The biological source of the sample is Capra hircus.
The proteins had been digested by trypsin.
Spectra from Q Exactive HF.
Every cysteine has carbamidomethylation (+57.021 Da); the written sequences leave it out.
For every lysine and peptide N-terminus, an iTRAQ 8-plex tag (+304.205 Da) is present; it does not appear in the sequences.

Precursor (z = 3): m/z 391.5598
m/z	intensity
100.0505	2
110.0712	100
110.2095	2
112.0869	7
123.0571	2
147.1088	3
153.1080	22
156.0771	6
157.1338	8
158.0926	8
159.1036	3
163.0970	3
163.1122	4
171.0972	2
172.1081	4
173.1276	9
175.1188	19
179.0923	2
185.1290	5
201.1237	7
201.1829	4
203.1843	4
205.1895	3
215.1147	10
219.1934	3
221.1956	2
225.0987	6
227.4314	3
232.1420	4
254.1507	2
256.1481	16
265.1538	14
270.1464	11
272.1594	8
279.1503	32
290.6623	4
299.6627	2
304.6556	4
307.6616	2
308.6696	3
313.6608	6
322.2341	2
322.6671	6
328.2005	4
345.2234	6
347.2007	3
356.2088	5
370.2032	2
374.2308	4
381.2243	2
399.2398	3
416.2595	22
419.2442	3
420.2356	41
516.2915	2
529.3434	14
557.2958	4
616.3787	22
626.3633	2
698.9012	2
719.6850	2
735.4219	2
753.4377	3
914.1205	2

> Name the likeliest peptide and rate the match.
N(+0.98)HSLAIGR
Certainty: very high, 99%
Alternative assignments: -

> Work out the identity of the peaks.
110.07 = imm H, 112.09 = imm R-NH3, 157.13 = internal LA-CO, 158.09 = y1-NH3, 173.13 = internal SL-CO, 175.12 = y1, 185.13 = internal LA, 201.12 = internal SL, 215.11 = y2-NH3, 225.10 = internal HS, 232.14 = y2, 254.15 = internal SLA-H2O, 270.15 = b2-H2O 2+, 272.16 = internal SLA, 279.15 = b2 2+, 313.66 = b3-H2O 2+, 322.67 = b3 2+, 328.20 = y3-NH3, 345.22 = y3, 370.20 = b4-H2O 2+, 399.24 = y4-NH3, 416.26 = y4, 420.24 = b1, 529.34 = y5, 557.30 = b2, 616.38 = y6, 735.42 = y7-H2O, 753.44 = y7

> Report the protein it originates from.
DNA repair protein RAD50 (RAD50, A0A452DTR2), residues 1070 to 1077; it is shared, with other genes numbering 5.

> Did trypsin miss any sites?
None present.

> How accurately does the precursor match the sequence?
Error in ppm: -3.5 (calculated m/z 391.5612).

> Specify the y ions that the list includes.
y1, y2, y3, y4, y5, y6 and y7.